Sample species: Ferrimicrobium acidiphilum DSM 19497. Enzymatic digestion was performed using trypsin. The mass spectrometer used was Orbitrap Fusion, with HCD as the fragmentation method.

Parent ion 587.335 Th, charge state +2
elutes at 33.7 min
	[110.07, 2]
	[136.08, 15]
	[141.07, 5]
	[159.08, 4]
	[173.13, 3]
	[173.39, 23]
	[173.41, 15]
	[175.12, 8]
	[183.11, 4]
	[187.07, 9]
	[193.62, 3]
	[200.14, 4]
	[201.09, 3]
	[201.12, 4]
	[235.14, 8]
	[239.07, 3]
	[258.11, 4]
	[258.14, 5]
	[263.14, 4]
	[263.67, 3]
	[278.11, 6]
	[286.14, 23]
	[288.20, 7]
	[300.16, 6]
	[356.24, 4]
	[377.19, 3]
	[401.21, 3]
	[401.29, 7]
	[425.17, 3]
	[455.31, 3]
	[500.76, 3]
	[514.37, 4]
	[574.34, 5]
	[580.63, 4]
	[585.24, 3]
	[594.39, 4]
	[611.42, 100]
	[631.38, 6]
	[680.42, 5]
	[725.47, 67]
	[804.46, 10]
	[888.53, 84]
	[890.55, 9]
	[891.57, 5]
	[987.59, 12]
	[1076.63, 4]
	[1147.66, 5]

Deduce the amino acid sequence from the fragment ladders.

Converting the precursor at m/z 587.335 (2+) to neutral mass gives 1172.655 Da.

Stepping through the y ions from the C-terminus, beginning from water plus a proton (19.018):
y1 175.12: +156.10 = R
y2 288.20: +113.08 = L/I
y3 401.29: +113.09 = L/I
y4 514.37: +113.08 = L/I
y5 611.42: +97.05 = P
y6 725.47: +114.05 = N
y7 888.53: +163.06 = Y
y8 987.59: +99.06 = V
MH+ minus the last y ion: 186.07 = possibly W, or A + D, or E + G (order not shown)

With a proton (1.007) as the starting point, the b ladder from the N-terminus reads:
b(n) 187.07: +186.06 = possibly W, or A + D, or E + G (order not shown)
b(n) 286.14: +99.07 = V

That gives [186.06]VYNPLLLR; these steps do not settle the rest. Any L could be I.

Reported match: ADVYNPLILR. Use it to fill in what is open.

The gap of 186.06 is AD, calculated 186.064.
Whole peptide: calculated 1172.655 Da, measured 1172.655.

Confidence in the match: 99%
Annotation:
| m/z | ion |
|---|---|
| 611.42 | y5 |
| 888.53 | y7 |
| 725.47 | y6 |
| 286.14 | b3 |
| 136.08 | Y immonium |
| 987.59 | y8 |
| 187.07 | b2 |
| 235.14 | int. VY-CO |
| 175.12 | y1 |
| 401.29 | y3 |
| 288.20 | y2 |
| 278.11 | int. YN |
| 258.14 | a3 |
| 514.37 | y4 |
| 263.14 | int. VY |
| 594.39 | y5-NH3 |
| 159.08 | a2 |